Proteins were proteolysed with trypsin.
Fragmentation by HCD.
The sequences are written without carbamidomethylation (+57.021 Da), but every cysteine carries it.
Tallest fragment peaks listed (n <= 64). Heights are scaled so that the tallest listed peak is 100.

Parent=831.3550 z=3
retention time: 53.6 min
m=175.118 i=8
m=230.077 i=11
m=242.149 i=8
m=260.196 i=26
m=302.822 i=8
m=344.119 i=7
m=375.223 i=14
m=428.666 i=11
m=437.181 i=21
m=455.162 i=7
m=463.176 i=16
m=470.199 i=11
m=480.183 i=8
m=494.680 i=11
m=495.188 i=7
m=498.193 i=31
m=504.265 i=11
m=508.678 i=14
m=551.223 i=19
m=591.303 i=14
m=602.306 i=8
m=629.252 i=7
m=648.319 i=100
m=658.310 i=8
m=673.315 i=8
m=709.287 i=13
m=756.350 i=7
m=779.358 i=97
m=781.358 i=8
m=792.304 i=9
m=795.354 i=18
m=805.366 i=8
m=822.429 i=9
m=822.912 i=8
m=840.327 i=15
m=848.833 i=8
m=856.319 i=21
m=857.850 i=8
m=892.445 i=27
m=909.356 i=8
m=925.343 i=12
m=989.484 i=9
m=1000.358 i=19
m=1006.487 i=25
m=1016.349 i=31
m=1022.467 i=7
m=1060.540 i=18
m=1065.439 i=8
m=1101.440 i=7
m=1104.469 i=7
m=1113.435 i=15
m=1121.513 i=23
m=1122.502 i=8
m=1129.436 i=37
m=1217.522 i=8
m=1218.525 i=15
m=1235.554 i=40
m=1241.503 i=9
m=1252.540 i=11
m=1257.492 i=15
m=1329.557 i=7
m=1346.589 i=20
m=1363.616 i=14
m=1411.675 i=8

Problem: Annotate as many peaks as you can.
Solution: {"260.196": "y2", "375.223": "y3", "504.265": "y4", "591.303": "y5", "648.319": "y6", "779.358": "y7", "892.445": "y8", "1006.487": "y9", "1121.513": "y10", "1235.554": "y11", "1363.616": "y12", "498.193": "b5", "709.287": "b7", "856.319": "b8", "428.666": "b8^2+", "1016.349": "b9", "508.678": "b9^2+", "1129.436": "b10", "1257.492": "b11", "629.252": "b11^2+", "1218.525": "y11-NH3", "1346.589": "y12-NH3", "480.183": "b5-H2O", "1065.439": "b10-CH4SO", "848.833": "b15-NH3^2+", "470.199": "a5", "1101.440": "a10", "230.077": "ND internal", "242.149": "LQ internal", "344.119": "NDN internal"}

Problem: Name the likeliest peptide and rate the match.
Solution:
  DGTSHPNM(ox)CLQNDNLMGSEDLK (prob. 0.99)